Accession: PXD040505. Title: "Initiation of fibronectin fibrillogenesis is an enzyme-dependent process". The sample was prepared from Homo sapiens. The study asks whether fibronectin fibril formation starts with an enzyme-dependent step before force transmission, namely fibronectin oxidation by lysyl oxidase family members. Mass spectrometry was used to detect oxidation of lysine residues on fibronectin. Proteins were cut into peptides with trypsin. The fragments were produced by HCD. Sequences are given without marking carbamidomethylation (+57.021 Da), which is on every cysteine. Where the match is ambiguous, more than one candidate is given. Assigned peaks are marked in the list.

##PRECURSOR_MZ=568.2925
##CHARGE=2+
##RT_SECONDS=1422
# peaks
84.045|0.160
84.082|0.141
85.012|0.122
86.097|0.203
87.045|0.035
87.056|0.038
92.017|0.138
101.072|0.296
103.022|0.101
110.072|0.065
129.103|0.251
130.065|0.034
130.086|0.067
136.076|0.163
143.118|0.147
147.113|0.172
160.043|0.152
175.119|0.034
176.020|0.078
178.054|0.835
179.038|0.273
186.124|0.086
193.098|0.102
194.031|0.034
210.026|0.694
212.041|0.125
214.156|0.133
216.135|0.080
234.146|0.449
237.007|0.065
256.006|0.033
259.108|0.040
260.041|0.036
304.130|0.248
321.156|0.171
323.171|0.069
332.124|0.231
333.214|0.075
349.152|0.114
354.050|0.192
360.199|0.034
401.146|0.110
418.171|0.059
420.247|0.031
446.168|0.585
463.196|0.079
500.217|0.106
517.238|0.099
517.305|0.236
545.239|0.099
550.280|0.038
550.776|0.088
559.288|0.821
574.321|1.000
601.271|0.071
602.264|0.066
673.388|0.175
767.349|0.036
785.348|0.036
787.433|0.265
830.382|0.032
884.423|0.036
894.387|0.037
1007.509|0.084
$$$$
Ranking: unknown